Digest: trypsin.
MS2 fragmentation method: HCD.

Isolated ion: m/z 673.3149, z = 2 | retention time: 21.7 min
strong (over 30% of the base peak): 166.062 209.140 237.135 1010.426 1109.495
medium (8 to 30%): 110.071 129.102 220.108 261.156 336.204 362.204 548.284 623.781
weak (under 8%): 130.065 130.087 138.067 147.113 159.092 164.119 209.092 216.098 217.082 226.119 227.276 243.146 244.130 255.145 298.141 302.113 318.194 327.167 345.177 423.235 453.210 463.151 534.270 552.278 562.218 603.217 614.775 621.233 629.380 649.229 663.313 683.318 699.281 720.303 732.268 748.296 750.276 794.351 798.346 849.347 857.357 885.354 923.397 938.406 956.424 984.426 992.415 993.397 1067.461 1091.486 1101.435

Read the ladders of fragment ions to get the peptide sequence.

With m/z 673.3149 and charge 2+, the precursor has a neutral mass of 1344.615 Da.

y series, reading in from the C-terminus, initial value water plus a proton (19.018):
y1 147.113: +128.095 = K
y2 261.156: +114.043 = N
y3 362.204: +101.048 = T
y4 548.284: +186.080 = W
y5 663.313: +115.029 = D
y6 794.351: +131.038 = M
y7 923.397: +129.046 = E
y8 1010.426: +87.029 = S
y9 1109.495: +99.069 = V
Last y -> MH+ (whole peptide): 236.13 = a gap that could be H + V

b series from the N-terminal end, starting value H+ (1.007):
b2 237.135: +236.128 = a gap that could be H + V
b3 336.204: +99.069 = V
b4 423.235: +87.031 = S
b5 552.278: +129.043 = E
b6 683.318: +131.040 = M
b7 798.346: +115.028 = D
b8 984.426: +186.080 = W
Between the last b ion and the whole peptide (MH+ - H2O): 343.19 = a stretch that the mass alone does not identify

These singly charged ions give only part of the sequence: <236.128>VSEMDWTNK.

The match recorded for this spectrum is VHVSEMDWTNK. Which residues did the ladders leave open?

236.128: VH, 236.127 by calculation
Calculated mass 1344.613 Da; observed 1344.615 Da.

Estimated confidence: 99%
Labelled peaks:
110.071	Imm-H
129.102	y_1-H2O
130.087	y_1-NH3
147.113	y_1
159.092	Imm-W
209.140	a_2
216.098	internal TN
217.082	internal SE
237.135	b_2
243.146	y_2-H2O
244.130	y_2-NH3
261.156	y_2
302.113	internal DW
318.194	b_3-H2O
336.204	b_3
345.177	y_3-NH3
362.204	y_3
423.235	b_4
453.210	internal HVSE
463.151	internal SEMD
534.270	b_5-H2O
548.284	y_4
552.278	b_5
614.775	y_10-H2O++
623.781	y_10++
663.313	y_5
683.318	b_6
794.351	y_6
798.346	b_7
923.397	y_7
984.426	b_8
992.415	y_8-H2O
993.397	y_8-NH3
1010.426	y_8
1067.461	b_9-H2O
1091.486	y_9-H2O
1109.495	y_9